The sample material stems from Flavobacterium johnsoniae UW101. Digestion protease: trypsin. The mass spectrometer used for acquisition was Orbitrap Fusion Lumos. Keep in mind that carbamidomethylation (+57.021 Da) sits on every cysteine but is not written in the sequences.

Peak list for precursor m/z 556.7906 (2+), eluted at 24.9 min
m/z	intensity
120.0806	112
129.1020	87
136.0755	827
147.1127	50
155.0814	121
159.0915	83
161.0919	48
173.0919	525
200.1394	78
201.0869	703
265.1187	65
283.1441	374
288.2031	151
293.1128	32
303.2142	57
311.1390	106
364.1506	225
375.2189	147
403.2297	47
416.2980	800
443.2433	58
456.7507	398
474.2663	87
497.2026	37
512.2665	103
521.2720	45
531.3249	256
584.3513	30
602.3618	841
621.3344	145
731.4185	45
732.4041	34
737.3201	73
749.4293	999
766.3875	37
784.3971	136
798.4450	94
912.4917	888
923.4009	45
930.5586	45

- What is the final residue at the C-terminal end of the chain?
  Lysine, written K.

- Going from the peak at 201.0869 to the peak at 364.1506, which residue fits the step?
  A residue mass of 163.0633, that of tyrosine (Y), matches the observed gap of 163.0637.

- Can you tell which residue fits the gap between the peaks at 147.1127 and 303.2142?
  The spacing of 156.1015 matches arginine (R), whose residue mass is 156.1011.

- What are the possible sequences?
  AEYFADIRK
Match probability: 0.99

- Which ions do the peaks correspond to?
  {"120.0806": "immonium F", "129.1020": "y1-H2O", "136.0755": "immonium Y", "147.1127": "y1", "173.0919": "a2", "201.0869": "b2", "265.1187": "internal-EY-CO", "283.1441": "internal-YF-CO", "293.1128": "internal-EY", "303.2142": "y2", "311.1390": "internal-YF", "364.1506": "b3", "375.2189": "y6 2+", "416.2980": "y3", "456.7507": "y7 2+", "497.2026": "internal-YFAD", "512.2665": "y8-H2O 2+", "521.2720": "y8 2+", "531.3249": "y4", "584.3513": "y5-H2O", "602.3618": "y5", "731.4185": "y6-H2O", "732.4041": "y6-NH3", "749.4293": "y6", "912.4917": "y7"}

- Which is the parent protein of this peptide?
  Orotidine 5'-phosphate decarboxylase (pyrF, A5FHG4), residues 192 to 200.

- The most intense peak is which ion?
  The peak at m/z 749.4293 comes from y6, that is, the last 6 residues (FADIRK), charge 1+.

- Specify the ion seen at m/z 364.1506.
  The ion at m/z 364.1506 is b3, corresponding to the first 3 residues (AEY), charge 1+.

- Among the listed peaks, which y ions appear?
  y1, y2, y3, y4, y5, y6, y7 and y8.